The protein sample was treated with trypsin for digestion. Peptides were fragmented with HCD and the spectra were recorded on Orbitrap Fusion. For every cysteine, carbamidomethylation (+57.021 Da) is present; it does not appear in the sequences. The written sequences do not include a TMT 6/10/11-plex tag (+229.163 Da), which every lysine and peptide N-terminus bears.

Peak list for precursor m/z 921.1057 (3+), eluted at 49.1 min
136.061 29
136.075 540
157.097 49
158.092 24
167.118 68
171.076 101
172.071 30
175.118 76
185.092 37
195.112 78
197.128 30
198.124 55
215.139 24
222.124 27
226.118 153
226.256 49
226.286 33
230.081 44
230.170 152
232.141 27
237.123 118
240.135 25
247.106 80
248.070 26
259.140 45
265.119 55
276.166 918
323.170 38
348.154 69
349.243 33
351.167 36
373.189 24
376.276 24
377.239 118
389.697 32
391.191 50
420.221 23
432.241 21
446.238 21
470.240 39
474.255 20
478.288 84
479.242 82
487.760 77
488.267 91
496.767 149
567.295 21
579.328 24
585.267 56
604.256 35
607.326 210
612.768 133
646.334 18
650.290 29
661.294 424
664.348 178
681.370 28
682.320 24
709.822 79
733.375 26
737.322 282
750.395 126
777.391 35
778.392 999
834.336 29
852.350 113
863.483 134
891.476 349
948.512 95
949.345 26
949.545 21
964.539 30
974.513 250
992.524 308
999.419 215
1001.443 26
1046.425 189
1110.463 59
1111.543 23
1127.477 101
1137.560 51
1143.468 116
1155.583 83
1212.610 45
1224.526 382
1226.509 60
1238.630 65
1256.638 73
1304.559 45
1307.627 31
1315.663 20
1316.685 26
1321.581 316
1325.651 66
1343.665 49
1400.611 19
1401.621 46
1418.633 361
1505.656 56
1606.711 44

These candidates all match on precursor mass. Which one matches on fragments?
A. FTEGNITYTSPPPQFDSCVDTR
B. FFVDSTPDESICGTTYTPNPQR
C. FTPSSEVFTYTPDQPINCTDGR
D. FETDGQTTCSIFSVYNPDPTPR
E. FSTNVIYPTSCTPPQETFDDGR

(A)

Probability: 0.99
Identified fragments: 136.075 Y immonium, 157.097 SP-CO internal, 158.092 y1-NH3, 167.118 PP-CO internal, 172.071 GN internal, 175.118 y1, 185.092 SP internal, 195.112 PP internal, 197.128 IT-H2O internal, 198.124 PQ-CO internal, 215.139 IT internal, 226.118 PQ internal, 230.170 intact tag, 237.123 y4-NH3^2, 247.106 TY-H2O internal, 248.070 SC internal, 259.140 y2-NH3, 265.119 TY internal, 276.166 y2, 323.170 PPQ internal, 349.243 a1, 377.239 b1, 391.191 y3, 420.221 PPPQ internal, 470.240 PPQF internal, 478.288 b2, 567.295 PPPQF internal, 579.328 a3, 585.267 PPQFD internal, 604.256 y10-NH3^2, 607.326 b3, 612.768 y10^2, 646.334 b4-H2O, 650.290 y5, 661.294 y11^2, 664.348 b4, 682.320 PPPQFD internal, 709.822 y12^2, 737.322 y6, 750.395 a5, 778.392 b5, 834.336 y7-H2O, 852.350 y7, 863.483 a6, 891.476 b6, 974.513 b7-H2O, 992.524 b7, 999.419 y8, 1127.477 y9, 1155.583 b8, 1224.526 y10, 1238.630 b9-H2O, 1256.638 b9, 1304.559 y11-NH3, 1315.663 a10, 1321.581 y11, 1325.651 b10-H2O, 1343.665 b10, 1400.611 y12-H2O, 1418.633 y12, 1505.656 y13, 1606.711 y14